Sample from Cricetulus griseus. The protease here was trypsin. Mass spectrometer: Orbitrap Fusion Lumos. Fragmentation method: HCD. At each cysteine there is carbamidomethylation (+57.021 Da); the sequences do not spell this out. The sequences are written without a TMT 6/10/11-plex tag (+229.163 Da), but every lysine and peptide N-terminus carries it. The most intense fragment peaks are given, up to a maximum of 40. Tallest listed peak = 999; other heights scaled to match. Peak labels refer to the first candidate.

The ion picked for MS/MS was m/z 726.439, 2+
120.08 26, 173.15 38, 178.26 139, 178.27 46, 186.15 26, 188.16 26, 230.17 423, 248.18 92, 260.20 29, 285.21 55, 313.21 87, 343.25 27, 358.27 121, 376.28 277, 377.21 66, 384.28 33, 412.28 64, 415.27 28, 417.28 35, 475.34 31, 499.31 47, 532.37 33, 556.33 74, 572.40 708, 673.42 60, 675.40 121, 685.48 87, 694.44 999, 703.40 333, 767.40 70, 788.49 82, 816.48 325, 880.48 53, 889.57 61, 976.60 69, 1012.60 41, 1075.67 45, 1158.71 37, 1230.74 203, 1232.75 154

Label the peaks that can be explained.
376.28: y1 | 475.34: y2 | 572.40: y3 | 685.48: y4 | 889.57: y6 | 976.60: y7 | 1075.67: y8 | 377.21: b1 | 767.40: b5 | 880.48: b6 | 358.27: y1-H2O | 412.28: b2-CH4SO | 499.31: b3-CH4SO | 556.33: b4-CH4SO | 703.40: b5-CH4SO | 816.48: b6-CH4SO | 1012.60: b8-CH4SO | 694.44: p-CH4SO++ | 120.08: immonium F | 230.17: cleaved tag

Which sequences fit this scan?
M(ox)VSGFIPVK [99%]

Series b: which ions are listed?
b1, b5 and b6.